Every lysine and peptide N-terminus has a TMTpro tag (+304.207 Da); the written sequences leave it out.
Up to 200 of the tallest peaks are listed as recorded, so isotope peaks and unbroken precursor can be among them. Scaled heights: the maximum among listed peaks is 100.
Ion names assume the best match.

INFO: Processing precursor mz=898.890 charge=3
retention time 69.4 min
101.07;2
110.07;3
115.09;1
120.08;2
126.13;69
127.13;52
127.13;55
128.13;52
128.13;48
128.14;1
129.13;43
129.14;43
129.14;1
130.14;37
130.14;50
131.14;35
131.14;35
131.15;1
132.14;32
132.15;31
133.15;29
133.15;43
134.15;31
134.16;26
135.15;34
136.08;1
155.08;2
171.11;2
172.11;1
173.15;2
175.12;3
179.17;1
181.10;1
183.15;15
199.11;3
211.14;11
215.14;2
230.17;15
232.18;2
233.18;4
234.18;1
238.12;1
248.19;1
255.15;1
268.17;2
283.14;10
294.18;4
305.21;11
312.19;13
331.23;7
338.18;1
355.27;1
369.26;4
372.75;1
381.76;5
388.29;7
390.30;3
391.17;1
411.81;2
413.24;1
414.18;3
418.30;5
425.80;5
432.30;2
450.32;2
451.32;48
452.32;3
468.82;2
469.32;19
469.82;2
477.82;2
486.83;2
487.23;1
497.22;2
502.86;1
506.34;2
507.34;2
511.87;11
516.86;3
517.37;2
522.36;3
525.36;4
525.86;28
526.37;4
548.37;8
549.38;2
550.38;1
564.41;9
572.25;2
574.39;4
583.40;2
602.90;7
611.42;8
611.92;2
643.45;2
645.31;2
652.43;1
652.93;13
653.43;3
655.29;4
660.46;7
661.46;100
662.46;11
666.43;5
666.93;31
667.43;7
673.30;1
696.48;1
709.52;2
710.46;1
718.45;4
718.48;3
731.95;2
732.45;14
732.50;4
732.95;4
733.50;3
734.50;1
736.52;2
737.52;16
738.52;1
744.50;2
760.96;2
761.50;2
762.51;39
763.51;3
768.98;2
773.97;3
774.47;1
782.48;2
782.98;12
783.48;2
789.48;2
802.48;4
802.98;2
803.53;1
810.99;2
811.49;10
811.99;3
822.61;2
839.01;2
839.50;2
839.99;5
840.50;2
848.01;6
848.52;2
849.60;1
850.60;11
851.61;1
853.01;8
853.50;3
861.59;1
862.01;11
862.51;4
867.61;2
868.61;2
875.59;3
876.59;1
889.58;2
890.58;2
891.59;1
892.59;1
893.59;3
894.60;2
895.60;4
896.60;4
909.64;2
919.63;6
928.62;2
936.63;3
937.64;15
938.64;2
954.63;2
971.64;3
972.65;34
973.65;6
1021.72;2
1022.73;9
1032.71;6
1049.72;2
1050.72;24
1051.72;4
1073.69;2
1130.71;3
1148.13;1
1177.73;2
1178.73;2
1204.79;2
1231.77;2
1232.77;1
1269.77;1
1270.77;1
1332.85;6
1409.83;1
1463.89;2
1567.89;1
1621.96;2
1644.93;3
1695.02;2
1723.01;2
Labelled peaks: 451.32 [y1 +K], 564.41 [y2 +L], 661.46 [y3 +P], 331.23 [y3^2], 762.51 [y4 +T], 381.76 [y4^2], 875.59 [y5 +I], 972.65 [y6 +P], 486.83 [y6^2], 1073.69 [y7 +T], 1130.71 [y8 +G], 1231.77 [y9 +T], 1644.93 [y13], 737.52 [b1 +K], 369.26 [b1^2], 850.60 [b2 +I], 425.80 [b2^2], 937.64 [b3 +S], 469.32 [b3^2], 1050.72 [b4 +L], 525.86 [b4^2], 574.39 [b5^2 +P], 1204.79 [b6 +G], 602.90 [b6^2], 1332.85 [b7 +Q], 666.93 [b7^2], 1463.89 [b8 +M], 732.45 [b8^2], 782.98 [b9^2 +T], 1621.96 [b10 +G], 811.49 [b10^2], 1723.01 [b11 +T], 862.01 [b11^2], 643.45 [y3-18], 744.50 [y4-18], 372.75 [y4-18^2], 954.63 [y6-18], 477.82 [y6-18^2], 919.63 [b3-18], 1032.71 [b4-18], 516.86 [b4-18^2], 773.97 [b9-18^2], 802.48 [b10-18^2], 853.01 [b11-18^2], 709.52 [a1], 822.61 [a2], 909.64 [a3], 1022.73 [a4], 1695.02 [a11], 155.08 [int. PG], 171.11 [int. TP-28], 181.10 [int. TP-18], 183.15 [int. LP-28], 199.11 [int. TP], 211.14 [int. LP], 215.14 [int. IT], 268.17 [int. LPG], 283.14 [int. PGQ], 294.18 [int. TPI-18], 312.19 [int. TPI], 391.17 [int. MTGT], 413.24 [int. TPIT], 414.18 [int. PGQM], 572.25 [int. PGQMTG], 101.07 [Imm-Q], 305.21 [cleaved tag], 126.13 [reporter ion], 127.13 [reporter ion], 127.13 [reporter ion], 128.13 [reporter ion], 128.13 [reporter ion], 128.14 [reporter ion], 129.13 [reporter ion], 129.14 [reporter ion], 129.14 [reporter ion], 130.14 [reporter ion], 130.14 [reporter ion], 131.14 [reporter ion], 131.14 [reporter ion], 131.15 [reporter ion], 132.14 [reporter ion], 132.15 [reporter ion], 133.15 [reporter ion], 133.15 [reporter ion], 134.15 [reporter ion], 134.16 [reporter ion], 135.15 [reporter ion], 452.32 [y1 13C], 469.82 [b3^2 13C], 526.37 [b4^2 13C], 662.46 [y3 13C], 667.43 [b7^2 13C], 732.95 [b8^2 13C], 738.52 [b1 13C], 763.51 [y4 13C], 774.47 [b9-18^2 13C], 783.48 [b9^2 13C], 802.98 [b10-18^2 13C], 811.99 [b10^2 13C], 851.61 [b2 13C], 853.50 [b11-18^2 13C], 862.51 [b11^2 13C], 876.59 [y5 13C], 938.64 [b3 13C], 973.65 [y6 13C], 1051.72 [b4 13C], 1232.77 [y9 13C]
Possible identities:
#1 KISLPGQMTGTPITPLK (99%)
Elemental formula: C104[13C]21H215N23[15N]6O32S | Calculated monoisotopic mass: 2693.6335 Da | Matched intensity: 86% | Bonds covered: 16 of 16 | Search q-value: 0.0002 | From protein: Golgi reassembly-stacking protein 2 (Gorasp2, Q99JX3) | Protein's organism: Mus musculus | Observed mass: 2693.648 Da

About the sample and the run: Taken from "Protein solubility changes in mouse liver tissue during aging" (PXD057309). Sampled organism(s): Mus musculus. Recorded for this sample: run type: fraction series; material: liver; fraction: 22. Digestion protease: trypsin. The peptide ions were fragmented by HCD; the mass spectrometer was Orbitrap Exploris 480.